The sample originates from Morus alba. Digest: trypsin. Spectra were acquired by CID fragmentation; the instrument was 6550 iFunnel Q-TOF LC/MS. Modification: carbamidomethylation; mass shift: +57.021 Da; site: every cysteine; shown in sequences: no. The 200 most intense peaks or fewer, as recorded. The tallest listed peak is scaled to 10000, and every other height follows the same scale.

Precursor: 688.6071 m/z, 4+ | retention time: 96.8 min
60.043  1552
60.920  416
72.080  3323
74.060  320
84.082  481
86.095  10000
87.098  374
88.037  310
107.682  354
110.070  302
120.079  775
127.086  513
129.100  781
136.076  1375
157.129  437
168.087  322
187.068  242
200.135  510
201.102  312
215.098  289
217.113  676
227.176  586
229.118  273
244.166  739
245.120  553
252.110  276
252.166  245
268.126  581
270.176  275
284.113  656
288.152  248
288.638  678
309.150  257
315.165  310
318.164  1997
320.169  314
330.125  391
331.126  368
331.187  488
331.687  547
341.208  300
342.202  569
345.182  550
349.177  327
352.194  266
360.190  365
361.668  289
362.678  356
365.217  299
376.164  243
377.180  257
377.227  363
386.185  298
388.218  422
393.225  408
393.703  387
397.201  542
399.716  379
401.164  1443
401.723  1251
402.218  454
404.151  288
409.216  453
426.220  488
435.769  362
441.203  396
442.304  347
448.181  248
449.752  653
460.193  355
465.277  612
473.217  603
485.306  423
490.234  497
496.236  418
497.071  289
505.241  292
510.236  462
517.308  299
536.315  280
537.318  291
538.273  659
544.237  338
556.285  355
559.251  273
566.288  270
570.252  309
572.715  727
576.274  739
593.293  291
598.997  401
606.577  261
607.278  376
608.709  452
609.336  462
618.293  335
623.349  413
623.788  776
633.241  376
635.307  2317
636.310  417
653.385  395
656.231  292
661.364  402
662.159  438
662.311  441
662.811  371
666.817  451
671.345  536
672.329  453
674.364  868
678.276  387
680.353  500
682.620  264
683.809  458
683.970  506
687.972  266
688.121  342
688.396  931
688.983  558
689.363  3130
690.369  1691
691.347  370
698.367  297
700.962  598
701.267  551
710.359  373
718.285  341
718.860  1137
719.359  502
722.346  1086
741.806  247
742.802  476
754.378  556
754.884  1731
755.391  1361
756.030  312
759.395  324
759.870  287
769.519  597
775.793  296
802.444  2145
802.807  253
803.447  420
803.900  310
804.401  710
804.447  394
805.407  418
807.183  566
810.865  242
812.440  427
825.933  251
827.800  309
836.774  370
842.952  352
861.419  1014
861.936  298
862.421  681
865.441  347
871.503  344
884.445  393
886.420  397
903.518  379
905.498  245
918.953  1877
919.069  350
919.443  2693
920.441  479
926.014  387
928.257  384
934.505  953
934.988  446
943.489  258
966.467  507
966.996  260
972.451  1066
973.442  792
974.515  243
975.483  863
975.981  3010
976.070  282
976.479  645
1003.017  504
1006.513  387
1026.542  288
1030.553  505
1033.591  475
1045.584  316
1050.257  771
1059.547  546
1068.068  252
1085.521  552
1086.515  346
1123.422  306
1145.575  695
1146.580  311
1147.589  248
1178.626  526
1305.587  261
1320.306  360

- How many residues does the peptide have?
  A total of 24 residues.

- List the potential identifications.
  AKDFNILLDDVAITHLSYSPEFSR (0.99)

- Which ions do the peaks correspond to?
  86.095 = imm(L/I), 72.080 = imm(V), 635.307 = y5, 802.444 = b7, 318.164 = y5(2+), 918.953 = y16(2+), 60.043 = imm(S), 401.164 = int. DDVA, 136.076 = imm(Y), 401.723 = b7(2+), 718.860 = y12(2+), 722.346 = y6, 972.451 = y8, 861.419 = y15(2+), 975.483 = y17(2+), 120.079 = imm(F), 576.274 = b5, 1145.575 = b10, 288.638 = b5(2+), 538.273 = y4, 449.752 = b8-NH3(2+), 465.277 = int. ITHL, 227.176 = int. IL, 342.202 = int. LLD, 754.378 = y13(2+), 245.120 = y2-NH3, 1085.521 = y9, 345.182 = b6(2+), 671.345 = b6-H2O, 200.135 = b2, 966.467 = y17-H2O(2+), 1030.553 = b9, 719.359 = y12(2+) 13C, 84.082 = imm(K-NH3), 672.329 = b6-NH3, 409.216 = y3, 662.311 = y11(2+), 803.447 = b7 13C, 636.310 = y5 13C, 804.447 = b7 13C2, 1006.513 = b18-H2O(2+), 87.098 = imm(L/I) 13C, 710.359 = y12-NH3(2+), 662.811 = y11(2+) 13C, 556.285 = b15(3+), 1086.515 = y9 13C, 618.293 = y5-NH3, 74.060 = imm(T), 1146.580 = b10 13C, 315.165 = b3, 803.900 = y14(2+), 110.070 = imm(H), 505.241 = int. KDFN, 229.118 = int. LD, 559.251 = b5-NH3, 352.194 = int. ITH, 309.150 = y5-H2O(2+), 1147.589 = b10 13C2

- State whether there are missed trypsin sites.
  Yes, 1; the enzyme did not cut after K2.

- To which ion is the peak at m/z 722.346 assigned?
  The peak at m/z 722.346 is the ion y6, which here means the last 6 residues (SPEFSR), charge 1+.

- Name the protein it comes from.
  Prohibitin (L484_017655, W9S8G3, Morus notabilis), residues 163 to 186.